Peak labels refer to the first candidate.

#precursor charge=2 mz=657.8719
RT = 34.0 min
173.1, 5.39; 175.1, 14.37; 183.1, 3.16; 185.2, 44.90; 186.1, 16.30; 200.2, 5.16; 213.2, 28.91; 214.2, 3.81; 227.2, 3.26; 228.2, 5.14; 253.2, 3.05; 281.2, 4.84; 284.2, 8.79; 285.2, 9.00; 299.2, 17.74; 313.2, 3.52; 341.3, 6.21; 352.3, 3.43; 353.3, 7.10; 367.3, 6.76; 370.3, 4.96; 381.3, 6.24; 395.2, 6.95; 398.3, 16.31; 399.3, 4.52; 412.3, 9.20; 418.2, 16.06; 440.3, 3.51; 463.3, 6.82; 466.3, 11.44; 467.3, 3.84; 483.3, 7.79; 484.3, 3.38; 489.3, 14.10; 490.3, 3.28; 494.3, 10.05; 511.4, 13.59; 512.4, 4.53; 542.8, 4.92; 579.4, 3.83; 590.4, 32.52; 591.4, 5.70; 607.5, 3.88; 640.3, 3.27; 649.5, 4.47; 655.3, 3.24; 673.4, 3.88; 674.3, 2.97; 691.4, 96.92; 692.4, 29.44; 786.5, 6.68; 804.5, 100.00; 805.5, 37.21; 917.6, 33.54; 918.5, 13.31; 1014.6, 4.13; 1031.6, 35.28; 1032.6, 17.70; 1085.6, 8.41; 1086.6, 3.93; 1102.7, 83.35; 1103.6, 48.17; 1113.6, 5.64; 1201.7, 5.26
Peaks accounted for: y1 at 175.1, y4 at 418.2, y5 at 489.3, y6 at 590.4, y7 at 691.4, y8 at 804.5, y9 at 917.6, y10 at 1031.6, y11 at 1102.7, y12 at 1201.7, b2 at 213.2, b3 at 284.2, b4 at 398.3, b5 at 511.4, y7-H2O at 673.4, y8-H2O at 786.5, y10-NH3 at 1014.6, y11-NH3 at 1085.6, b4-NH3 at 381.3, b5-NH3 at 494.3, b6-NH3 at 607.5, a2 at 185.2, a4 at 370.3, a5 at 483.3, b4 isotope at 399.3, y5 isotope at 490.3, b5 isotope at 512.4, y6 isotope at 591.4, y7 isotope at 692.4, y8 isotope at 805.5, y9 isotope at 918.5, y10 isotope at 1032.6, y11-NH3 isotope at 1086.6, y11 isotope at 1103.6
ID: LVANLLTTAGADR
Match probability: 0.99
Formula: C56H99N17O19; Calculated monoisotopic mass: 1313.7303 Da; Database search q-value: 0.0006; Measured neutral mass: 1313.729 Da; Order taken from the database: G10-D12

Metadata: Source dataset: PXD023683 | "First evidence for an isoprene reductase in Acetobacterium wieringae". Recorded for this sample: organism: enrichment culture (Acetobacterium wieringae and Comamonas sp.); material: cells; medium: H2/bicarbonate minimal medium; treatment: no isoprene; time: 10 days. Proteolysis: trypsin. Recorded with HCD fragmentation (instrument: Orbitrap Fusion Lumos). Expect fragment mass errors of up to 0.5 m/z.